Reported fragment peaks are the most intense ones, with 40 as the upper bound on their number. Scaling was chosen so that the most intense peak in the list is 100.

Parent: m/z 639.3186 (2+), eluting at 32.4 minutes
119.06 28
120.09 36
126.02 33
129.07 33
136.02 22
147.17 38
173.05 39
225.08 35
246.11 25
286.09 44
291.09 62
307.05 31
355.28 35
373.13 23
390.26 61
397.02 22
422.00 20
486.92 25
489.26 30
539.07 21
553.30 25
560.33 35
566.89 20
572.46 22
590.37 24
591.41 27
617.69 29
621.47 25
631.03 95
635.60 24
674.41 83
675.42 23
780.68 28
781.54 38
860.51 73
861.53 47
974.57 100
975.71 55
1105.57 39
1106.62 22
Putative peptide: ATMNWNAVVGSK (prob. 99%)
PTMs: none
Theoretical neutral mass: 1276.6234 Da
Mass error: -0.6 ppm
Explained intensity: 54%
Backbone bonds with an ion: 9 of 11
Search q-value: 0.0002
Protein match: Phage protein (Ccel_3308, B8I141)
Location: 97-108
Taxon: Ruminiclostridium cellulolyticum
Stretches of unproven order: A1-T2, G10-S11
Identified fragments: 147.17 [y(1)]; 291.09 [y(3)]; 390.26 [y(4)]; 489.26 [y(5)]; 560.33 [y(6)]; 674.41 [y(7)]; 860.51 [y(8)]; 974.57 [y(9)]; 1105.57 [y(10)]; 553.30 [y(10)++]; 173.05 [b(2)]; 129.07 [y(1)-H2O]; 286.09 [b(3)-H2O]; 675.42 [y(7) 13C]; 861.53 [y(8) 13C]; 975.71 [y(9) 13C]; 1106.62 [y(10) 13C]

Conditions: Protease: trypsin. The spectra come from LTQ Orbitrap Elite, and fragmentation was by HCD. MS2 resolution: low (0.5 m/z tolerance).